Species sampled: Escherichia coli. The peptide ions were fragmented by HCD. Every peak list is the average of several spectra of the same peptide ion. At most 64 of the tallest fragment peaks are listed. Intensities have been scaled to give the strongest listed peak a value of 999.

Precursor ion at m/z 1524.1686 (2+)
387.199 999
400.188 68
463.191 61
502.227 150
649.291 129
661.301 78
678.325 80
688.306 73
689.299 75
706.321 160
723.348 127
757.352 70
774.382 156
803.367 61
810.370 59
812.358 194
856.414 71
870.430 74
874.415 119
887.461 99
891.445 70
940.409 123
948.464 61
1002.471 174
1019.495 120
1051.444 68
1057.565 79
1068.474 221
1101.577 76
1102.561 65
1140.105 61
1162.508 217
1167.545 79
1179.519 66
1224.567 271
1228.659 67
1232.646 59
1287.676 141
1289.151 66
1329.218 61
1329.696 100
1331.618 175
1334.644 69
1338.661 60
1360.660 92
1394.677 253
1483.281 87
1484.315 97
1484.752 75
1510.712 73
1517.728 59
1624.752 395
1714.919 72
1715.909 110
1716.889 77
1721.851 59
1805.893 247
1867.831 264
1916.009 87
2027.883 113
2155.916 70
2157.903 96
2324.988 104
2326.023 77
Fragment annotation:
387.199 → y3 +PDR
502.227 → y4 +D
649.291 → y5 +F
812.358 → y6 +Y
940.409 → y7 +Q
1068.474 → y8 +Q
1167.545 → y9 +V
1224.567 → y10 +G
1394.677 → y12 +GL
1867.831 → y16
2155.916 → y19 +GAC(cam)
1162.508 → y21^2 +PA
1051.444 → y8-NH3
706.321 → b6-H2O
803.367 → b7-H2O
874.415 → b8-H2O
1002.471 → b10-H2O
Candidate sequences:
1) LFSFN(deam)NPAGAC(cam)PTC(cam)DGLGVQQYFDPDR (55%)
2) LFSFNN(deam)PAGAC(cam)PTC(cam)DGLGVQQYFDPDR (40%)
Protein: UvrABC system protein A (uvrA, P0A698)
Protein positions: 267-293
Taxon: Escherichia coli